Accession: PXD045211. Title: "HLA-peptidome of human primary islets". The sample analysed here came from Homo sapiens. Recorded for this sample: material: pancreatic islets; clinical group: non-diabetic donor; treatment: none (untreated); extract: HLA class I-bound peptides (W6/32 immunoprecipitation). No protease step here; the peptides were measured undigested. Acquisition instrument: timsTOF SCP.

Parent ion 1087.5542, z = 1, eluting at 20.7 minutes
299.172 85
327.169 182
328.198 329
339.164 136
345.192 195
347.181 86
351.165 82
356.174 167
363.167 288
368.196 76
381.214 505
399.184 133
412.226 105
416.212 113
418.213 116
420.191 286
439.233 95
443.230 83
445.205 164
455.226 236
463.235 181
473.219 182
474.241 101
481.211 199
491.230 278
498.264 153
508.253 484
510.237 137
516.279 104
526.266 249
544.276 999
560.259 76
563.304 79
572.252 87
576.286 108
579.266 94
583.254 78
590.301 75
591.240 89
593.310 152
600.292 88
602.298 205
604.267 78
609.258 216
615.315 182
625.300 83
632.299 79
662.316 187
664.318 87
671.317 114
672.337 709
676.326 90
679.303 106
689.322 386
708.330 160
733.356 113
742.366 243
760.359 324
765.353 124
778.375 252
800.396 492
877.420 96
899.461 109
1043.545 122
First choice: STVGAGAYAYK (0.99)
Chemical formula: C49H74N12O16; Calculated mass: 1086.5346 Da; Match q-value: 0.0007; Protein match: Apoptosis-inducing factor 1, mitochondrial (AIFM1, O95831); Location: 76-86; Taxon: Homo sapiens; Precursor neutral mass: 1086.547 Da
Assignments: y3 at 381.21, y5 at 615.32, y6 at 672.34, y8 at 800.40, y9 at 899.46, b5 at 416.21, b7 at 544.28, b9 at 778.38, b6-H2O at 455.23, b7-H2O at 526.27, b8-H2O at 689.32, b9-H2O at 760.36, a7 at 516.28, int AGAY at 363.17